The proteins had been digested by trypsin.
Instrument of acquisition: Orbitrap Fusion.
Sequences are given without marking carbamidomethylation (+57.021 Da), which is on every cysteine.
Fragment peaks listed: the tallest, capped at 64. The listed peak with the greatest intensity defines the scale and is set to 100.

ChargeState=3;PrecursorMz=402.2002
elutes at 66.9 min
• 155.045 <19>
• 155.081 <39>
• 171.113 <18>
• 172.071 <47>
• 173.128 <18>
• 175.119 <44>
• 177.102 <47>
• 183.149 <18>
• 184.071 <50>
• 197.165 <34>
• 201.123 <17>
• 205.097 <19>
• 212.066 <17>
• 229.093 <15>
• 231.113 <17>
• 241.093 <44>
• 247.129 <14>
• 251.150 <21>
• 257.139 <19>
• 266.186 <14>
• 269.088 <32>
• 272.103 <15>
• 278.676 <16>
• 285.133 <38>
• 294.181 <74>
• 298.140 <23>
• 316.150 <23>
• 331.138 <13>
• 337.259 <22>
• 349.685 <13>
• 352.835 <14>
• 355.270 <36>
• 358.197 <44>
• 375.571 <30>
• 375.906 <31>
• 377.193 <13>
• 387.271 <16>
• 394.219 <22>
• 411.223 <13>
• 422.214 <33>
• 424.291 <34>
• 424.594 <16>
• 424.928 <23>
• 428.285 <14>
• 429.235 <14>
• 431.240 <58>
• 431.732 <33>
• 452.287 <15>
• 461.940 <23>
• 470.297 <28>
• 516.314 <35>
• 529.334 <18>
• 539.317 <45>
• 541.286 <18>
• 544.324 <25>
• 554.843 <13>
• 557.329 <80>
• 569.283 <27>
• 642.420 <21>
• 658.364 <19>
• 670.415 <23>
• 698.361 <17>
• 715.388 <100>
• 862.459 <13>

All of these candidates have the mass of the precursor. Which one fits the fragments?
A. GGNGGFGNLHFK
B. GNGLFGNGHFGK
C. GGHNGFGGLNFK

Choose A, GGNGGFGNLHFK. Matching the b and y ions to the spectrum gives 9 for A, 2 for B and 1 for C.

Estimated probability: 99%
What each peak is: 294.181 y2 +FK, 431.240 y3 +H, 544.324 y4 +L, 658.364 y5 +N, 715.388 y6 +G, 358.197 y6++, 862.459 y7 +F, 431.732 y7++, 229.093 b3 +GGN, 698.361 y6-NH3, 349.685 y6-NH3++, 212.066 b3-NH3, 269.088 b4-NH3, 422.214 internal GNLH